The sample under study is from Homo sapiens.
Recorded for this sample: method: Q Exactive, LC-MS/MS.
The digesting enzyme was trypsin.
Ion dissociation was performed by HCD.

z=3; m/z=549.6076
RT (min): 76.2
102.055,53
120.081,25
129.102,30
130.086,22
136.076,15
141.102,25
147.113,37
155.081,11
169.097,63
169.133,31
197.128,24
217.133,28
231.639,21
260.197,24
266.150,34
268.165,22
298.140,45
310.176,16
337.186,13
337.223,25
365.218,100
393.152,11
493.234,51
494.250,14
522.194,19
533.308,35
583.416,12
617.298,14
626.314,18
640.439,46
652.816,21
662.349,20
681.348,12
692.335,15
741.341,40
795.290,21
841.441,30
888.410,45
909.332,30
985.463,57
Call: PAPVPAEPFDNTTYK (99%)
Modified residues: none
Chemical formula: C76H111N17O24
Calculated mass: 1645.7988 Da
Error: +1.3 ppm
Explained intensity: 71%
Backbone bonds with an ion: 10 of 14
Protein match: NADH dehydrogenase [ubiquinone] flavoprotein 3, mitochondrial (NDUFV3, P56181)
Location: 58-72
Precursor neutral mass: 1645.801 Da
Order not shown by the fragments: P1-A2, P5-A6, N11-T13
Interpreted peaks: 102.055 = E immonium, 120.081 = F immonium, 129.102 = y1-18, 130.086 = y1-17, 136.076 = Y immonium, 141.102 = a2, 147.113 = y1, 169.097 = b2, 169.133 = internal-PV-28, 197.128 = internal-PV, 266.150 = b3, 268.165 = internal-APV, 298.140 = internal-PAE, 310.176 = y2, 337.223 = a4, 365.218 = b4, 493.234 = y8^2, 533.308 = b6, 626.314 = y5, 662.349 = b7, 741.341 = y6, 888.410 = y7, 985.463 = y8